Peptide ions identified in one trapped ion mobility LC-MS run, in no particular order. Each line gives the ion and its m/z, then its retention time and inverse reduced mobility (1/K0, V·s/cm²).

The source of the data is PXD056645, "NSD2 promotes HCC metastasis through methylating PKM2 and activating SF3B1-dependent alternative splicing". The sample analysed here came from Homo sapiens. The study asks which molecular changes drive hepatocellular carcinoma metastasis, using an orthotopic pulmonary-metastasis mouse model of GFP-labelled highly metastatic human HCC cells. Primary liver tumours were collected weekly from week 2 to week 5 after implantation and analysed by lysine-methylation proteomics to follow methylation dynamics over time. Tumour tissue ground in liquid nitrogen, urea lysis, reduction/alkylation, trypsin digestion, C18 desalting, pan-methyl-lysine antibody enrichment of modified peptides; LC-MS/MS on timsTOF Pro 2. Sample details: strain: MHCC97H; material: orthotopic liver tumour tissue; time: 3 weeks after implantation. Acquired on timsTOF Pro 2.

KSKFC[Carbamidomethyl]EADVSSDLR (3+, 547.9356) RT 17.9 min; 1/K0 = 0.801
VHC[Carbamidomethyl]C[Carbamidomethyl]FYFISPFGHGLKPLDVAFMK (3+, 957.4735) RT 53.2 min; 1/K0 = 1.025
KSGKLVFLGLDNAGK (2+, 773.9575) RT 31.8 min; 1/K0 = 1.069
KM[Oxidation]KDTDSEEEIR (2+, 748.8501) RT 8.1 min; 1/K0 = 1.030
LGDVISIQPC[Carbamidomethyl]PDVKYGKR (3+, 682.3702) RT 31.8 min; 1/K0 = 0.913
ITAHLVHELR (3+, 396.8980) RT 17.0 min; 1/K0 = 0.763
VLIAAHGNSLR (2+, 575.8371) RT 17.8 min; 1/K0 = 0.945
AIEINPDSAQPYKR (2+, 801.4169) RT 23.9 min; 1/K0 = 1.051
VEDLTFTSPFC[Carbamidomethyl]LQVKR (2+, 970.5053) RT 49.4 min; 1/K0 = 1.186
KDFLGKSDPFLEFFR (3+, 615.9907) RT 54.7 min; 1/K0 = 0.832
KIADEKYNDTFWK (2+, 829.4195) RT 24.1 min; 1/K0 = 1.081
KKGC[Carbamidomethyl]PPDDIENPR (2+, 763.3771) RT 9.4 min; 1/K0 = 0.998
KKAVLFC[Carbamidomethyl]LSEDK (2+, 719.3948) RT 25.3 min; 1/K0 = 0.996
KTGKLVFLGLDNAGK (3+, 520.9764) RT 32.5 min; 1/K0 = 0.821
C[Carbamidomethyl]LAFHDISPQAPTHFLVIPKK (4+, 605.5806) RT 43.4 min; 1/K0 = 0.855
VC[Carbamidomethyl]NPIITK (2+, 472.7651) RT 19.5 min; 1/K0 = 0.794
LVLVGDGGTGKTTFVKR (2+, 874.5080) RT 26.9 min; 1/K0 = 1.180